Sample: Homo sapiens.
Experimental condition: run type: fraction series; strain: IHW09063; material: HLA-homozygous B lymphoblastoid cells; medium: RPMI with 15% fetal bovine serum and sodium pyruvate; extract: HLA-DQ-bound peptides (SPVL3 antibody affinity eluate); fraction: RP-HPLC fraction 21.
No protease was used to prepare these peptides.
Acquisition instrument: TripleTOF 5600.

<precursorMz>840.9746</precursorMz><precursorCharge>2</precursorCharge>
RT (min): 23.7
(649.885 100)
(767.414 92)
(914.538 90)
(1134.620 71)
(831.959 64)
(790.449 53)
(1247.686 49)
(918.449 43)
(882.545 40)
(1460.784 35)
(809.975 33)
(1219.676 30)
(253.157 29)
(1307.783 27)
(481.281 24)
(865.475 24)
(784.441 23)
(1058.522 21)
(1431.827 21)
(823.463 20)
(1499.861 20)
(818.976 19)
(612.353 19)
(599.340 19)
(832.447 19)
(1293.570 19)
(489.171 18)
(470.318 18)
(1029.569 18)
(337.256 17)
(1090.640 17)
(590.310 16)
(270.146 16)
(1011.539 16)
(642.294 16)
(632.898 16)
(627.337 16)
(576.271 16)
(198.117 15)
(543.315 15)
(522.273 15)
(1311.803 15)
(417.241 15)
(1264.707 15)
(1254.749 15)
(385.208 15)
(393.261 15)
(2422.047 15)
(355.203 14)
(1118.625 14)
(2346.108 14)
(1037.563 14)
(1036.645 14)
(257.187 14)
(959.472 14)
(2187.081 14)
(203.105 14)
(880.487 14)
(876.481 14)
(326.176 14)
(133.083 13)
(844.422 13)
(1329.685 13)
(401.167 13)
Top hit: IPGDLRDLRVEPVTT - very strong, 99%
Calculated monoisotopic mass: 1679.9206 Da; Mass error: +8.3 ppm; Bonds covered: 6 of 14; Protein match: Interleukin-17 receptor B (IL17RB, Q9NRM6); Taxon: Homo sapiens; Observed mass: 1679.935 Da; Order not shown by the fragments: P2-D4, L5-R6, R9-E11, P12-T15
Peak labels:
y2-H2O: 203.105
int(VEP): 326.176
y4: 417.241
y6-H2O: 627.337
y11(2+): 649.885
b7: 767.414
y14(2+): 784.441
precursor-H2O(2+): 831.959
precursor-NH3(2+): 832.447
b8: 880.487
y8: 914.538
y9-H2O: 1011.539
y9: 1029.569
b10-NH3: 1118.625
b11-NH3: 1247.686
b11: 1264.707